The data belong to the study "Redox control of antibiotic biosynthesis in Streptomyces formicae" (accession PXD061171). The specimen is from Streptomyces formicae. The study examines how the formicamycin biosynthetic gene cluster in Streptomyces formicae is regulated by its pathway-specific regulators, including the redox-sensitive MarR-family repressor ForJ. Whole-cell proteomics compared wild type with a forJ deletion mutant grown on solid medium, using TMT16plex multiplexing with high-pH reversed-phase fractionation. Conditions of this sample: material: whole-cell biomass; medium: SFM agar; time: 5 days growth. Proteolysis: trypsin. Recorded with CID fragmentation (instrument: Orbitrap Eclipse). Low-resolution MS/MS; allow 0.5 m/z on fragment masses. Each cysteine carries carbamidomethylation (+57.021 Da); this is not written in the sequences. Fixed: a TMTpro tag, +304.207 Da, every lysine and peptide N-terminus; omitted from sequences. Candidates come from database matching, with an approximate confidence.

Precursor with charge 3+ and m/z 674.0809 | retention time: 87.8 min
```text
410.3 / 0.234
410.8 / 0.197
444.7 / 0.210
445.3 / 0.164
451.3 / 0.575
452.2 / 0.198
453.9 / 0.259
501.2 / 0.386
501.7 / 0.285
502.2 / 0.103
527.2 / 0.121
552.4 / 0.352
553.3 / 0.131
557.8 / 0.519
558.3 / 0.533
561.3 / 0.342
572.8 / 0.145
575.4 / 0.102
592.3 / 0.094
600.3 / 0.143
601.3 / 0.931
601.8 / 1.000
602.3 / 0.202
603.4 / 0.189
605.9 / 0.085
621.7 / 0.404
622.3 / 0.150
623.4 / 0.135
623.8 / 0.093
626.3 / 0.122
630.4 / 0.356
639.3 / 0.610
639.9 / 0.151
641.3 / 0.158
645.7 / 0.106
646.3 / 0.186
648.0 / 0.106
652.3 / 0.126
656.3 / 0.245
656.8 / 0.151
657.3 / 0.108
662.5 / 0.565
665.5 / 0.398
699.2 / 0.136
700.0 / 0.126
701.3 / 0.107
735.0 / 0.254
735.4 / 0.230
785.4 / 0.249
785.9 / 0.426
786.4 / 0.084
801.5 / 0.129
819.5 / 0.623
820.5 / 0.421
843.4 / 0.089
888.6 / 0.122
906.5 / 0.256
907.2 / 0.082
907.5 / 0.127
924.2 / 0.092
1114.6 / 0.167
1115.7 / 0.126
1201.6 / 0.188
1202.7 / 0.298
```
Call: IAAAGEALLSPVATK, probability 99%
Chemical formula: C79[13C]14H160N18[15N]4O26
Precursor mass error: -0.8 ppm
Share of listed intensity explained: 40%
Backbone bonds with an ion: 6 of 14
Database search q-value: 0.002
Observed mass: 2019.221 Da
Order not fixed by the main ion series: I1-A7, P11-A13
Interpreted peaks: 410.3 [y5²⁺], 444.7 [b7²⁺], 451.3 [y1], 452.2 [y1 M+1], 453.9 [y6²⁺], 501.2 [b8²⁺], 552.4 [y2], 553.3 [y2 M+1], 558.3 [b9²⁺], 601.8 [b10²⁺], 735.0 [b13²⁺], 785.9 [b14²⁺], 819.5 [y5], 820.5 [y5 M+1], 888.6 [b7 or y6-H2O], 906.5 [y6], 1114.6 [b9], 1115.7 [b9 M+1], 1201.6 [b10]